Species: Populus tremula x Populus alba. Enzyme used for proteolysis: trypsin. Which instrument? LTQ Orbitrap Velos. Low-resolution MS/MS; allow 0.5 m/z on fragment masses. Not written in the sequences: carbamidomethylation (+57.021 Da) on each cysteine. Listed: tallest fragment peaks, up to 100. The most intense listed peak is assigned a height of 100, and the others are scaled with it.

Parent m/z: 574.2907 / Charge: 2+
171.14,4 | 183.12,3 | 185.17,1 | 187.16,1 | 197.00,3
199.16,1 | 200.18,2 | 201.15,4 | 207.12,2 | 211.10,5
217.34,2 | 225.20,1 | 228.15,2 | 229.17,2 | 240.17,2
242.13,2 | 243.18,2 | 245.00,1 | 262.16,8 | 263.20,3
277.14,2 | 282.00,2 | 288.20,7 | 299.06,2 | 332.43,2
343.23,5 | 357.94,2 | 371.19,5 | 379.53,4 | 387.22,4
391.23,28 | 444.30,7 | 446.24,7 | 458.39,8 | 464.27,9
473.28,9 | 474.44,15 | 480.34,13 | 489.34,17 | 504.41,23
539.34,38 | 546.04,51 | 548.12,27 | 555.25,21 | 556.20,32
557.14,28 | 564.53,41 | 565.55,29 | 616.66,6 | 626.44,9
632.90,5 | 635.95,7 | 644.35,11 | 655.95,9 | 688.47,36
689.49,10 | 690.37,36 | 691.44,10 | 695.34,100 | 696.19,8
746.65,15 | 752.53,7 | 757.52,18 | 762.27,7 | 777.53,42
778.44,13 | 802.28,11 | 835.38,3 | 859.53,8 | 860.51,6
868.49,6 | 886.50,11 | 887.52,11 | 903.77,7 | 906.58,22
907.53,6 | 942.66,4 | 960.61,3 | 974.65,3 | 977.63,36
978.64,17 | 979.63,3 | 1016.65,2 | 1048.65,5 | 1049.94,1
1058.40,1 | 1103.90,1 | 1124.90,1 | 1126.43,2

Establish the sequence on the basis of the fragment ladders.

The neutral mass calculated from the precursor m/z 574.2907 and charge 2+ is 1146.567 Da.

From a start of water plus a proton (19.018), the y ions read from the C-terminal end:
y2 262.16: +243.14 = a gap that fits D + K/Q, or E + N, or G + W, or R + S (order open)
y3 391.23: +129.07 = E
y4 504.41: +113.18 = L/I
y5 690.37: +185.96 = W
y6 777.53: +87.16 = S
y7 906.58: +129.05 = E
y8 977.63: +71.05 = A
y9 1048.65: +71.02 = A
Whole peptide (MH+) minus the last y ion: 98.92 = V

With a proton (1.007) as the starting point, the b ladder from the N-terminus reads:
b2 171.14: +170.13 = a gap that fits A + V, or G + L/I (order open)
b3 242.13: +70.99 = A
b4 371.19: +129.06 = E
b5 458.39: +87.20 = S
b6 644.35: +185.96 = W
b7 757.52: +113.17 = L/I
b8 886.50: +128.98 = E
Final b -> MH+ less water: 243.06 = a gap that fits D + K/Q, or E + N, or G + W, or R + S (order open)

That gives VAAESWLE{243.14}; these steps do not settle the rest. L stands for leucine or isoleucine, which have the same mass.

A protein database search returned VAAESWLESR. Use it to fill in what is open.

243.14 = SR (calculated 243.133)
Its calculated mass is 1146.567 Da, and the precursor gives 1146.567.

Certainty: high
Assigned peaks: y2 (262.16), y3 (391.23), y4 (504.41), y5 (690.37), y6 (777.53), y7 (906.58), y8 (977.63), y8(2+) (489.34), y9 (1048.65), b2 (171.14), b3 (242.13), b4 (371.19), b5 (458.39), b6 (644.35), b7 (757.52), b8 (886.50), y8-17 (960.61), y8-18(2+) (480.34), b6-18 (626.44), b8-18 (868.49), a4 (343.23), y5 isotope (691.44), y6 isotope (778.44), y7 isotope (907.53), y8 isotope (978.64)